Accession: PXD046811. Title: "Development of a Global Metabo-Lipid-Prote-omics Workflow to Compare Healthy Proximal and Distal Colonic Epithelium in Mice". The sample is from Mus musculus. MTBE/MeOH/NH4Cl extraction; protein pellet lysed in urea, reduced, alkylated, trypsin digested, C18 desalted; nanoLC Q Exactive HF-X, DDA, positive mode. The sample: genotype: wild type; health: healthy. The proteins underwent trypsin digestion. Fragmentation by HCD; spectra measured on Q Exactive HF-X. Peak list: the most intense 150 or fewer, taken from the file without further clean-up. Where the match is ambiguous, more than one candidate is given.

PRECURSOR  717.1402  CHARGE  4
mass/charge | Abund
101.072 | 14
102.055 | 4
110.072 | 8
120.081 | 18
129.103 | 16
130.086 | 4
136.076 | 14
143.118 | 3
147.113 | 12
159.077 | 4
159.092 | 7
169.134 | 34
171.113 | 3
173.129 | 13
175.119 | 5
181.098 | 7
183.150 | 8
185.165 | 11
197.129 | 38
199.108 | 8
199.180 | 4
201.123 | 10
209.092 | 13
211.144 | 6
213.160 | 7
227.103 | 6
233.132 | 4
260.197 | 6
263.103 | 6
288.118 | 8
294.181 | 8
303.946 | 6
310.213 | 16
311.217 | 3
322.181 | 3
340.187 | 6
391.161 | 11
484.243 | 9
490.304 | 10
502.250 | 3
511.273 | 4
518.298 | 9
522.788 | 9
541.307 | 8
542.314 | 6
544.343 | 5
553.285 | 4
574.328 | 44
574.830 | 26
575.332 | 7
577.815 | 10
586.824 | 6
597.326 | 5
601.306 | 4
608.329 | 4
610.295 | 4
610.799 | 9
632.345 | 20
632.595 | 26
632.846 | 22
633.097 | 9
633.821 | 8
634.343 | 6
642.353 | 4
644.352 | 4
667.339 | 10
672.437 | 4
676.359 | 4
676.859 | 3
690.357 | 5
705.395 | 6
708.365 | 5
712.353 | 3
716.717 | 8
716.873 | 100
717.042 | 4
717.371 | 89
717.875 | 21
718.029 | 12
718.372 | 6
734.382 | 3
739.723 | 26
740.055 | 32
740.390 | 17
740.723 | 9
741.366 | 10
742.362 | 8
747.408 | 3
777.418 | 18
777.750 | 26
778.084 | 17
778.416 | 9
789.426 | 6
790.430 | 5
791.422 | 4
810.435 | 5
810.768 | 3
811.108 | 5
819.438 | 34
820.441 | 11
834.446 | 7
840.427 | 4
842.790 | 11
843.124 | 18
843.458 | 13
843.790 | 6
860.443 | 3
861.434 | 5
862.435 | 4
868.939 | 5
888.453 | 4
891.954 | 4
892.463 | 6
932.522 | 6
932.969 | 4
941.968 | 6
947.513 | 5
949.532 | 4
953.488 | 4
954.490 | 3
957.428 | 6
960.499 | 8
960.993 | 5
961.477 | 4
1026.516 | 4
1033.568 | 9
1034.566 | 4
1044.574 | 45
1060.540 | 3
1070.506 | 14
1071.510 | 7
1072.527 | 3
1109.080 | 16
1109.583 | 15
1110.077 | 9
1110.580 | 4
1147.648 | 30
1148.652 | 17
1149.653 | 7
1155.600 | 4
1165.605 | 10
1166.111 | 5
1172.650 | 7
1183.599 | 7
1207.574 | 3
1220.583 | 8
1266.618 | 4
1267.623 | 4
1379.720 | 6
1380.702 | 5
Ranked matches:
  EPIPVLPTVHYNMGGIPTNYKGQVLK (confidence 99%)
Modified residues: none; Calculated monoisotopic mass: 2864.5259 Da; Error: +2.0 ppm; Cleavages seen: 13 of 25; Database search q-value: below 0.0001; Residues the ladder does not order: E1-P2, P4-V5, T8-V9, N12-I16, P17-Y20, G22-V24
Peak assignments: y1 = 147.113; y2 = 260.197; y5 = 544.343; y6 = 672.437; y10 = 1147.648; y10²⁺ = 574.328; y15²⁺ = 810.435; y16²⁺ = 891.954; y17²⁺ = 960.499; y19²⁺ = 1060.540; y20²⁺ = 1109.080; y20³⁺ = 739.723; y21³⁺ = 777.418; y23³⁺ = 842.790; y23⁴⁺ = 632.345; b2 = 227.103; b3 = 340.187; y1-H2O = 129.103; y1-NH3 = 130.086; y8-NH3 = 932.522; y9-NH3 = 1033.568; b2-H2O = 209.092; b3-H2O = 322.181; b5-H2O = 518.298; a1 = 102.055; a2 = 199.108; int(IPV) = 310.213; Q immonium = 101.072; H immonium = 110.072; Y immonium = 136.076; int(IPV)+i = 311.217; y10²⁺+i = 574.830; y10²⁺+2i = 575.332; y23⁴⁺+i = 632.595; y23⁴⁺+2i = 632.846; y23⁴⁺+3i = 633.097; y20³⁺+i = 740.055; y20³⁺+2i = 740.390; y20³⁺+3i = 740.723; y21³⁺+i = 777.750; y21³⁺+2i = 778.084; y21³⁺+3i = 778.416; y23³⁺+i = 843.124; y23³⁺+2i = 843.458; y23³⁺+3i = 843.790; y16²⁺+i = 892.463; y17²⁺+i = 960.993; y9-NH3+i = 1034.566; y20²⁺+i = 1109.583; y20²⁺+2i = 1110.077; y20²⁺+3i = 1110.580; y10+i = 1148.652; y10+2i = 1149.653